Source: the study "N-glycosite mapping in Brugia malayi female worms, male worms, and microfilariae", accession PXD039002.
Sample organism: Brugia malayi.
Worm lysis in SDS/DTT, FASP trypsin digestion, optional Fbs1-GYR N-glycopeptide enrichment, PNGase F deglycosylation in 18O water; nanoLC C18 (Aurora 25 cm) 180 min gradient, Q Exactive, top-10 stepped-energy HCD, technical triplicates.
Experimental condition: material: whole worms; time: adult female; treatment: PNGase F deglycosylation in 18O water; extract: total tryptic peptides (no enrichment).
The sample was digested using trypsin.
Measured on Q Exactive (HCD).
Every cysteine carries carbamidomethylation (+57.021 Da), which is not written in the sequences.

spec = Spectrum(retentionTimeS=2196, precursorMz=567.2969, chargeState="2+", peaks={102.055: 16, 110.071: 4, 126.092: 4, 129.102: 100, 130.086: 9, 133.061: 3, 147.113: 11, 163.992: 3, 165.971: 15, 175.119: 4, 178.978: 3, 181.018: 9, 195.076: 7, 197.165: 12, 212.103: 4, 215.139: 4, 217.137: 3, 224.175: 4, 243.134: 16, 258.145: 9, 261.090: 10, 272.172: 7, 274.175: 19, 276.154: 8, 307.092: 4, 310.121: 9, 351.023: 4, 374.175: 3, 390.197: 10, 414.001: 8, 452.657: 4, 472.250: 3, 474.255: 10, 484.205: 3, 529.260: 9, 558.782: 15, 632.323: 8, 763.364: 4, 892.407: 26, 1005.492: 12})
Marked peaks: [(147.113, "y1 +K"), (276.154, "y2 +E"), (390.197, "y3 +N"), (632.323, "y5 +LE"), (763.364, "y6 +M"), (892.407, "y7 +E"), (1005.492, "y8 +I"), (129.102, "y1-H2O"), (130.086, "y1-NH3"), (258.145, "y2-H2O"), (224.175, "b2-H2O"), (558.782, "precursor-NH3^2+"), (374.175, "internal-IEM"), (102.055, "immonium E")]
Proposed sequence: KIEMLENEK - almost certain
Monoisotopic mass: 1132.5798 Da; Precursor mass error: -0.5 ppm; Bond coverage: 7 of 8; Organism: Brugia malayi; Order not fixed by the main ion series: L5-E6